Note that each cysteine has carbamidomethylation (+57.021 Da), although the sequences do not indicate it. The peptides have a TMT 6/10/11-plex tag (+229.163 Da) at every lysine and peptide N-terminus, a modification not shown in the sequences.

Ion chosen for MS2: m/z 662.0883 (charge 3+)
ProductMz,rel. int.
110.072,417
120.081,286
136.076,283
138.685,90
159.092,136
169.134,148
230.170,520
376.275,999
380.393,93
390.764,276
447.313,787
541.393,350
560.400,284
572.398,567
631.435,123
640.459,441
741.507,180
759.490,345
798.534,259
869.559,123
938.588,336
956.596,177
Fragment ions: {"376.275": "y1 +K", "447.313": "y2 +A", "560.400": "y3 +I", "631.435": "y4 +A", "759.490": "y6 +GA", "541.393": "b3 +VVL", "640.459": "b4 +V", "741.507": "b5 +T", "798.534": "b6 +G", "869.559": "b7 +A", "956.596": "b8 +S", "938.588": "b8-H2O", "230.170": "cleaved tag"}
Putative IDs:
1) VVLVTGASVGIGAAIAK [confident]
Modifications: only the fixed ones
Monoisotopic mass: 1983.2498 Da
Error: -3.4 ppm
Share of listed intensity explained: 68%
Protein: Dehydrogenase/reductase SDR family member 11 (dhrs11b.2, F1QDB3)
Protein positions: 8-24
Species: Danio rerio
Precursor neutral mass: 1983.243 Da
Order taken from the database: V1-L3, V9-I11, G12-A13

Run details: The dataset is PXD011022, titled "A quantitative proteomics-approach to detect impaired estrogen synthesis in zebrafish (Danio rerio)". The sample was prepared from Danio rerio. Sample details: material: liver; time: 21 days exposure. Peptides were generated by digestion with trypsin. Acquired on Q Exactive.